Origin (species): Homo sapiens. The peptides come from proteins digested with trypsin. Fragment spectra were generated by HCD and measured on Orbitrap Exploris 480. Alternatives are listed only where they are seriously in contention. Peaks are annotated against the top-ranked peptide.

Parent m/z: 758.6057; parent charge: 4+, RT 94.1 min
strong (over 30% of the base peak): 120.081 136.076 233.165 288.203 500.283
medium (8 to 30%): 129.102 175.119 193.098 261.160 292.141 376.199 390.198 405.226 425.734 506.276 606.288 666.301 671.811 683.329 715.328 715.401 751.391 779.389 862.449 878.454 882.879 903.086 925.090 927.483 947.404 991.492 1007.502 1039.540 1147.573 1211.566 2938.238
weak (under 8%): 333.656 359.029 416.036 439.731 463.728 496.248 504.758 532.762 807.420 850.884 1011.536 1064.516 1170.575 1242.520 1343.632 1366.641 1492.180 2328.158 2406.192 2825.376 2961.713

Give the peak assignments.
175.119 [y1+] | 288.203 [y2+] | 500.283 [y4+] | 862.449 [y7+] | 991.492 [y8+] | 496.248 [y8++] | 1211.566 [y10+] | 606.288 [y10++] | 671.811 [y11++] | 715.328 [y12++] | 882.879 [y15++] | 947.404 [y16++] | 261.160 [b2+] | 463.728 [b9++] | 1039.540 [b10+] | 927.483 [y8-CH4SO+] | 1147.573 [y10-CH4SO+] | 683.329 [y12-CH4SO++] | 850.884 [y15-CH4SO++] | 233.165 [a2+] | 292.141 [int(PGH)] | 405.226 [int(LPGH)] | 120.081 [immonium F] | 136.076 [immonium Y]

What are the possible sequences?
FLPGHLGM(ox)GLVEGYDSMGYEM(ox)SKPDLR
Reliability: 0.99

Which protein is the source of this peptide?
DNA topoisomerase 3-alpha (TOP3A, Q13472), residues 559 to 585.

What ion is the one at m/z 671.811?
Identity of m/z 671.811: y11++ - the last 11 residues (MGYEMSKPDLR), charge 2+.